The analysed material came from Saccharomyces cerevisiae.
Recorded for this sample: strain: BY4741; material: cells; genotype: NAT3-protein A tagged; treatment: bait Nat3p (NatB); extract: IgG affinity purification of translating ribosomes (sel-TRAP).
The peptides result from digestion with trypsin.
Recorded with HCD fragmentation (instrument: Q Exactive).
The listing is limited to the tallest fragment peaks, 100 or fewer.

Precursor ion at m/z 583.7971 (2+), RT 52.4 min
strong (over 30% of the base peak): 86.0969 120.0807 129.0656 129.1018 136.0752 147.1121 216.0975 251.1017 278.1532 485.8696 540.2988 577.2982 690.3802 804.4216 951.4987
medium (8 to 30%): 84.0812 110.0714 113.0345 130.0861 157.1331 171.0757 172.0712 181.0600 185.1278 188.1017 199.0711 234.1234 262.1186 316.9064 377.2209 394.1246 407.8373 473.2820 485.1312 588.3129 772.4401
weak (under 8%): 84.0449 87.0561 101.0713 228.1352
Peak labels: 84.0449: E-H2O immonium, 84.0812: K-NH3 immonium, 86.0969: L/I immonium, 87.0561: N immonium, 120.0807: F immonium, 129.1018: y1-H2O, 130.0861: y1-NH3, 147.1121: y1, 157.1331: int LA-CO, 185.1278: int LA, 188.1017: a2, 199.0711: b2-NH3, 216.0975: b2, 228.1352: int NL, 234.1234: int NF-CO, 262.1186: int NF, 278.1532: y2, 377.2209: y3, 577.2982: y5, 690.3802: y6, 804.4216: y7, 951.4987: y8
Candidate peptides: {"TNFNLAEVMK": "99%"}
Mods: none
Chemical formula: C51H83N13O16S
Precursor mass error: -0.4 ppm
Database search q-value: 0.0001
Source protein: 5'-3' exoribonuclease 2 (RAT1, Q02792)
Protein's organism: Saccharomyces cerevisiae
Measured neutral mass: 1165.580 Da